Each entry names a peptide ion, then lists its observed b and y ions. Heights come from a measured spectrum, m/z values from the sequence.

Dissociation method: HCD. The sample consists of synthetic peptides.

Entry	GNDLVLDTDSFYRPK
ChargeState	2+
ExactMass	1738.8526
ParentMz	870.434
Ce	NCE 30
#Peak m/z	abundance	assignment
172.072	10	b2
244.166	11	y2
287.099	80	b3
400.183	45	b4
400.267	8	y3
499.251	20	b5
563.330	5	y4
564.770	3	y9 2+
612.335	4	b6
621.312	9	y10 2+
670.846	10	y11 2+
710.398	5	y5
727.388	8	y12 2+
784.901	4	y13 2+
797.430	30	y6
912.457	12	y7
1013.505	36	y8
1128.532	54	y9
1241.616	100	y10
1340.684	32	y11
1453.769	2	y12
1496.702	5	b13
END

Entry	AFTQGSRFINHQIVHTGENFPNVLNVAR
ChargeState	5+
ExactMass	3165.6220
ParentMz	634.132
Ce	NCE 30
#Peak m/z	abundance	assignment
175.119	15	y1
219.113	8	b2
246.156	10	y2
286.679	2	y5 2+
345.224	14	y3
441.761	8	y8 2+
459.267	100	y4
572.352	74	y5
613.320	2	b16 3+
630.318	6	b11 2+
632.327	2	b17 3+
671.420	15	y6
675.341	12	b18 3+
694.347	9	b12 2+
713.356	76	b19 3+
748.374	7	b7
750.889	6	b13 2+
762.379	28	b20 3+
785.463	11	y7
794.729	2	b21 3+
800.423	6	b14 2+
832.744	11	b22 3+
868.953	7	b15 2+
882.516	9	y8
1012.508	3	b18 2+
1069.530	19	b19 2+
1122.569	5	b10
1143.064	21	b20 2+
1248.612	2	b22 2+
END

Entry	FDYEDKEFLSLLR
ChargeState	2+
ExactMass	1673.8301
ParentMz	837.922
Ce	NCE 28
#Peak m/z	abundance	assignment
175.119	11	y1
263.103	14	b2
288.203	4	y2
401.287	5	y3
426.166	13	b3
488.319	20	y4
503.308	4	y8 2+
555.209	8	b4
560.822	8	y9 2+
601.403	13	y5
625.343	9	y10 2+
670.235	11	b5
706.875	100	y11 2+
748.472	28	y6
764.388	21	y12 2+
798.330	3	b6
877.514	40	y7
927.373	11	b7
1005.609	20	y8
1074.442	4	b8
1120.636	25	y9
1187.526	4	b9
1249.679	11	y10
1274.558	2	b10
1387.642	1	b11
1412.742	4	y11
1500.726	2	b12
END

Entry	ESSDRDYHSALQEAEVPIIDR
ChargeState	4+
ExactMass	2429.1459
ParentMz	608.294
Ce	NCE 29
#Peak m/z	abundance	assignment
175.119	9	y1
307.187	48	y5 2+
356.721	3	y6 2+
403.230	14	y3
516.314	8	y4
521.282	4	y9 2+
530.566	2	b14 3+
574.734	6	b10 2+
575.242	2	b5
613.367	100	y5
631.276	7	b11 2+
695.305	18	b12 2+
712.435	5	y6
759.826	47	b13 2+
795.345	31	b14 2+
841.478	7	y7
853.332	2	b7
859.866	68	b15 2+
909.400	6	b16 2+
990.391	4	b8
1077.423	2	b9
1148.460	2	b10
1261.544	4	b11
END

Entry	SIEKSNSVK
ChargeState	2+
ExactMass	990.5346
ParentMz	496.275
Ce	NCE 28
#Peak m/z	abundance	assignment
147.113	57	y1
201.123	50	b2
246.181	11	y2
396.217	30	y7 2+
452.759	22	y8 2+
534.288	23	y5
662.383	30	y6
791.426	100	y7
END

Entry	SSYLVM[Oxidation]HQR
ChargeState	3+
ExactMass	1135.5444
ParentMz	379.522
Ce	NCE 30
#Peak m/z	abundance	assignment
175.071	52	b2
175.119	33	y1
220.622	14	y3 2+
294.140	32	y4 2+
303.178	48	y2
338.135	3	b3
343.674	65	y5 2+
400.216	85	y6 2+
440.236	100	y3
481.747	30	y7 2+
525.263	12	y8 2+
587.272	93	y4
686.340	94	y5
799.424	30	y6
END

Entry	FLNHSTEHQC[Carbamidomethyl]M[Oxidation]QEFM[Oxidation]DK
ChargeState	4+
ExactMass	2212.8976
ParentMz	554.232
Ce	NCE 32
#Peak m/z	abundance	assignment
147.113	17	y1
256.634	5	b4 2+
261.160	20	b2
262.140	32	y2
278.625	7	y4 2+
300.150	2	b5 2+
365.505	2	b9 3+
375.203	4	b3
409.175	32	y3
415.196	1	b7 2+
418.849	19	b10 3+
467.861	4	b11 3+
483.725	10	b8 2+
512.262	5	b4
547.754	29	b9 2+
553.561	2	b13 3+
556.244	100	y4
599.294	2	b5
613.908	12	y14 3+
627.770	61	b10 2+
651.596	2	b15 3+
651.922	10	y15 3+
685.286	33	y5
689.617	5	y16 3+
693.268	6	y10 2+
700.341	1	b6
701.287	31	b11 2+
765.317	15	b12 2+
808.313	2	y12 2+
813.345	8	y6
829.384	7	b7
829.838	5	b13 2+
851.829	3	y13 2+
903.372	2	b14 2+
960.380	1	y7
966.443	8	b8
1094.501	2	b9
1120.411	2	y8
END